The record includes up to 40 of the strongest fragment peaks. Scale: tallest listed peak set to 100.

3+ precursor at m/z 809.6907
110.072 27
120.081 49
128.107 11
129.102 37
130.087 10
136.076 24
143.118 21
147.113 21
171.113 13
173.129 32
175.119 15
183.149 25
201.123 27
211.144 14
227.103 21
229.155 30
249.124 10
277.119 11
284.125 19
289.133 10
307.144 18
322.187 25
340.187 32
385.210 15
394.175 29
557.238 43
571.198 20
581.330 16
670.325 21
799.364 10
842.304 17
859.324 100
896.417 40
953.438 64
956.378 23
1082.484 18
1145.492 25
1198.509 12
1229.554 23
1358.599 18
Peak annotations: 120.081 [immonium F], 129.102 [y1-H2O], 130.087 [y1-NH3], 136.076 [immonium Y], 147.113 [y1], 183.149 [int PL-CO], 211.144 [int PL], 227.103 [int PE], 249.124 [int EF-CO], 277.119 [int EF], 284.125 [int EGP], 289.133 [b2], 307.144 [y2], 340.187 [int PLE], 394.175 [y3], 557.238 [y4], 571.198 [int PDDEN], 670.325 [y5], 799.364 [y6], 842.304 [b7-NH3], 859.324 [b7], 896.417 [y7], 953.438 [y8], 956.378 [b8], 1082.484 [y9], 1198.509 [b10], 1229.554 [y10], 1358.599 [y11]
First choice: C(+57.02)KPDDENPLEFEGPEIYSC(+57.02)K (confidence 99%)
Modified residues: carbamidomethylation on C1 and carbamidomethylation on C19; Formula: C104H155N25O38S2; Error: +4.0 ppm; Intensity explained: 74%; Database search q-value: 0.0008; Organism: Spodoptera frugiperda; Order not shown by the fragments: C1-K2, P3-N7

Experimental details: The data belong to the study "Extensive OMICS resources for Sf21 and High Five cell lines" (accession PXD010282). The study's record names Spodoptera frugiperda and Trichoplusia ni. Recorded for this sample: strain: Sf21; material: cells; extract: tryptic peptides, high pH reversed-phase prefractionated; method: MaxQuant Andromeda peak list, HCD FTMS. Digestion of the proteins employed trypsin. Note that fragments of known charge are reported as if singly charged.